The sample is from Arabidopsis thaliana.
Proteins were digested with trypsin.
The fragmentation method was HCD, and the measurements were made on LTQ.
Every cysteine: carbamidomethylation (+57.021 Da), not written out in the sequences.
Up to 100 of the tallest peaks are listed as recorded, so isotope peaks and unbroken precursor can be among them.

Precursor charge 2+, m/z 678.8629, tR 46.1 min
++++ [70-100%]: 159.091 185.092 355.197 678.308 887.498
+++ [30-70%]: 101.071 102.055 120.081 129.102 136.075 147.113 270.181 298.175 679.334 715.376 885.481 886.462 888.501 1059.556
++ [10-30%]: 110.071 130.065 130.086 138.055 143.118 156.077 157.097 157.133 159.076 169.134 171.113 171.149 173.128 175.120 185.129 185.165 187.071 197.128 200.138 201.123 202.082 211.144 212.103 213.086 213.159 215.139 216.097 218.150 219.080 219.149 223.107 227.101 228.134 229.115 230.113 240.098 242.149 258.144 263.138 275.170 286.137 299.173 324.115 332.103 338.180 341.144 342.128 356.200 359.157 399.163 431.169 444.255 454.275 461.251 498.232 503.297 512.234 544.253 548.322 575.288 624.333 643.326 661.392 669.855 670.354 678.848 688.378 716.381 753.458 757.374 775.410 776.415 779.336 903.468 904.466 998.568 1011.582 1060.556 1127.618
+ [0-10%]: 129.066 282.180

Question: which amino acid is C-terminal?
Lysine (K).

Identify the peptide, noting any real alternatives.
QTEIGLPDWVAK
Probability correct: 99%
Other contenders: none in contention

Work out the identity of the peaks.
147.113,y1
218.150,y2
503.297,y4
715.376,y6
885.481,y8
998.568,y9
1127.618,y10
230.113,b2
359.157,b3
129.102,y1-H2O
130.086,y1-NH3
200.138,y2-H2O
201.123,y2-NH3
212.103,b2-H2O
213.086,b2-NH3
341.144,b3-H2O
342.128,b3-NH3
512.234,b5-NH3
624.333,b6-H2O
101.071,a1
669.855,prec-H2O²⁺
399.163,int. PDW
498.232,int. PDWV
102.055,E immonium
159.091,W immonium
670.354,prec-H2O²⁺ isotope
716.381,y6 isotope

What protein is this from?
Inactive beta-amylase 9 (BAM9, Q8VYW2), residues 172 to 183 (other genes whose proteins hold it: 2).

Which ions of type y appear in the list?
y1, y2, y4, y6, y8, y9 and y10.

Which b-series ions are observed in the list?
b2 and b3.

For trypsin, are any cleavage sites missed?
Zero.